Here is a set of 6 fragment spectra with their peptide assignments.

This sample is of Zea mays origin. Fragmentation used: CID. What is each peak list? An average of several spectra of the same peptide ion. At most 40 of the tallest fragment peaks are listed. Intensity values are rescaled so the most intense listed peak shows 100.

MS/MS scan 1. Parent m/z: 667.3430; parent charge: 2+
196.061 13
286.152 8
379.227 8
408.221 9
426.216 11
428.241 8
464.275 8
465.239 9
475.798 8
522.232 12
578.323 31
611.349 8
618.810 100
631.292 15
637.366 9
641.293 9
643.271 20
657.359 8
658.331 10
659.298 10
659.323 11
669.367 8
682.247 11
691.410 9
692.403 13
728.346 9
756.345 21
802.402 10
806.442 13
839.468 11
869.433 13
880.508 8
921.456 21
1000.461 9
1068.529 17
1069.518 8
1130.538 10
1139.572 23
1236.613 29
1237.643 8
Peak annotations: 408.22 y4, 465.24 y5 +G, 578.32 y6 +L, 691.41 y7 +L, 806.44 y8 +D, 921.46 y9 +D, 1068.53 y10 +F, 1139.57 y11 +A, 1236.61 y12 +P, 618.81 y12²⁺, 643.27 b6, 756.35 b7 +L, 869.43 b8 +L, 1130.54 b11 +GGF, 728.35 a7, 658.33 p-H2O²⁺, 659.30 int. PAFDDL, 1069.52 y10 13C
Match: PPAFDDLLGGFGK (99%)
Bonds covered: 10 of 12

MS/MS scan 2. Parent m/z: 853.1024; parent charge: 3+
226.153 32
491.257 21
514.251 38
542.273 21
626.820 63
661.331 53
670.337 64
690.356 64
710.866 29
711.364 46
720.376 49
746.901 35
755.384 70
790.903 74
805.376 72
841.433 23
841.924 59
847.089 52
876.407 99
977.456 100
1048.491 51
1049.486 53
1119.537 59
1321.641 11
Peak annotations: 491.26 y4, 690.36 y6 +AQ, 805.38 y7 +D, 876.41 y8 +A, 977.46 y9 +T, 1048.49 y10 +A, 1119.54 y11 +A, 226.15 b2 +PK, 626.82 b13²⁺, 670.34 b14²⁺ +S, 755.38 b16²⁺ +VA, 790.90 b17²⁺ +A, 841.43 b18²⁺ +T, 1321.64 b14-H2O, 661.33 b14-H2O²⁺, 710.87 b15-H2O²⁺, 711.36 b15-NH3²⁺, 847.09 p-H2O³⁺, 1049.49 y10 13C
Match: PKPPSTTNSTAVASVAATADAQIC(+57.02)AK (90%)
Bonds covered: 10 of 25

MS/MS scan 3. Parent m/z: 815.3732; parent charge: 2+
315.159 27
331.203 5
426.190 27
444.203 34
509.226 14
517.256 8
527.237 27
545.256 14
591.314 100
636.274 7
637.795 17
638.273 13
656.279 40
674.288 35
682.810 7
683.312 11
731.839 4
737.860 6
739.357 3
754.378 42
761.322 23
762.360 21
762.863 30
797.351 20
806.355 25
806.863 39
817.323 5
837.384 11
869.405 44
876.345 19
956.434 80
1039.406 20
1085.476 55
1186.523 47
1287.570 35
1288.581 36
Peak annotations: 331.20 y3 +VGR, 591.31 y5 +PY, 754.38 y6 +Y, 869.41 y7 +D, 956.43 y8 +S, 1085.48 y9 +E, 1186.52 y10 +T, 1287.57 y11 +T, 444.20 b5, 545.26 b6 +T, 674.29 b7 +E, 761.32 b8 +S, 876.35 b9 +D, 1039.41 b10 +Y, 426.19 b5-H2O, 527.24 b6-H2O, 656.28 b7-H2O, 517.26 a6, 806.36 p-H2O²⁺, 806.86 p-H2O²⁺ 13C, 1288.58 y11 13C
Match: N(+0.98)GGLTTESDYPYVGR (99%)
Bonds covered: 8 of 14

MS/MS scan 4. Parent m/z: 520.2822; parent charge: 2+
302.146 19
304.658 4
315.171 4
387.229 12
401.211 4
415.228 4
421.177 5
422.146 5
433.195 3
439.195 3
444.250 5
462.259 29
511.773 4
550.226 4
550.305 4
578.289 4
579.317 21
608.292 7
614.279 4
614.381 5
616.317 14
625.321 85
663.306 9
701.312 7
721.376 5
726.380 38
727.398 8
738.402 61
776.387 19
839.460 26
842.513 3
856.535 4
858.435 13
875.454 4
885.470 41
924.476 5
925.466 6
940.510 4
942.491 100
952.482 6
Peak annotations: 462.26 y4, 625.32 y5 +Y, 738.40 y6 +L, 885.47 y7 +F, 942.49 y8 +G, 302.15 b3 +PGF, 415.23 b4 +L, 578.29 b5 +Y, 444.25 y4-H2O, 608.29 y5-NH3, 721.38 y6-NH3, 924.48 y8-H2O, 925.47 y8-NH3, 387.23 a4
Match: PGFLYSSLR (99%)
Bonds covered: 5 of 8

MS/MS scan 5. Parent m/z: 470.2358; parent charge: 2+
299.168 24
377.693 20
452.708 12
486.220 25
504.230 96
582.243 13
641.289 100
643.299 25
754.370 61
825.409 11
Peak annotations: 504.23 y4, 641.29 y5 +H, 754.37 y6 +L, 377.69 y6²⁺, 825.41 y7 +A, 299.17 b3 +NAL, 486.22 y4-H2O
Match: NALHEEAR (99%)
Bonds covered: 4 of 7

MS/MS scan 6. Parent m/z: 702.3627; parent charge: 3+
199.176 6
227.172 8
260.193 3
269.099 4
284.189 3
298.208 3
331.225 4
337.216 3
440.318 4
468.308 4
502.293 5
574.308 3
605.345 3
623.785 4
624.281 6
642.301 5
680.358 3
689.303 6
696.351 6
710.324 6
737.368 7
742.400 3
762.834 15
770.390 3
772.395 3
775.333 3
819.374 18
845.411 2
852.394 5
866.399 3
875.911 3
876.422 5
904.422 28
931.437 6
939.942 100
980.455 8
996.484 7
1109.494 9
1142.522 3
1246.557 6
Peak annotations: 260.19 y2 +LK, 331.23 y3 +A, 574.31 y5 +NE, 737.37 y6 +Y, 852.39 y7 +D, 980.46 y8 +Q, 1109.49 y9 +E, 1246.56 y10 +H, 623.79 y10²⁺, 689.30 y11²⁺ +M, 762.83 y12²⁺ +F, 819.37 y13²⁺ +I, 875.91 y14²⁺ +I, 904.42 y15²⁺ +G, 939.94 y16²⁺ +A, 996.48 y17²⁺ +I, 227.17 b2 +LI, 298.21 b3 +A, 468.31 b5 +GI, 931.44 y16-NH3²⁺, 337.22 b4-H2O, 199.18 a2, 440.32 a5, 696.35 p-H2O³⁺, 269.10 int. MH, 284.19 int. GII, 624.28 y10²⁺ 13C, 876.42 y14²⁺ 13C
Match: LIAGIIFMHEQDYNEALK (99%)
Bonds covered: 15 of 17